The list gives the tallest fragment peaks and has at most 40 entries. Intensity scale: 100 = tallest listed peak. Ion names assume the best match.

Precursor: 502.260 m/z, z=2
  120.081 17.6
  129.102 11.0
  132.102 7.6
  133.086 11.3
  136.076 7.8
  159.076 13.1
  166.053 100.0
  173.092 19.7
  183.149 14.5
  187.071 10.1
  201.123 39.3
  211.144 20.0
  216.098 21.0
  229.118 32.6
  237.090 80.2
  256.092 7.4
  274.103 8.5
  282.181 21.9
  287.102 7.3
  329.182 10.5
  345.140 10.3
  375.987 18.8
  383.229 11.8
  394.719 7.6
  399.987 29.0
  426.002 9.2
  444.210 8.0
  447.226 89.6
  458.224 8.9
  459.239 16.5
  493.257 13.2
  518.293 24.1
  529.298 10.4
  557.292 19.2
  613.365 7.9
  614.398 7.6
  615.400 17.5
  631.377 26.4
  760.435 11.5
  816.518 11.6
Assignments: y1 +M(+15.99) at 166.053, y2 +A at 237.090, y4 +PL at 447.226, b2 +VE at 229.118, b4 +TN at 444.210, b5 +L at 557.292, y2-CH4SO at 173.092, y4-CH4SO at 383.229, a2 at 201.123, a5 at 529.298, parent-H2O++ at 493.257, int LP-CO at 183.149, int LP at 211.144, int TN at 216.098, int PLA at 282.181, int TNL at 329.182, int ETN at 345.140, int ETNL at 458.224
Peptide call: VETNLPLAM(+15.99)
Est. probability: 0.99
Molecular formula: C43H74N10O15S | Calculated monoisotopic mass: 1002.5056 Da | Bond coverage: 5 of 8 | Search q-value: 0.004 | Source protein: Transportin-3 (TNPO3, Q9Y5L0) | Observed mass: 1002.505 Da | Residues whose order the peaks leave open: V1-E2, T3-N4, P6-L7

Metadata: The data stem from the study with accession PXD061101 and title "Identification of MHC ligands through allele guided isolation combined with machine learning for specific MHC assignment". Sampled organism(s): Homo sapiens. Sample details: strain: LP-1; material: cell line MHC class I immunopeptides; extract: 50% acetonitrile C18 elution. Keep in mind that nobody digested this sample with a protease before measuring it. Fragmentation: HCD; instrument: Q Exactive.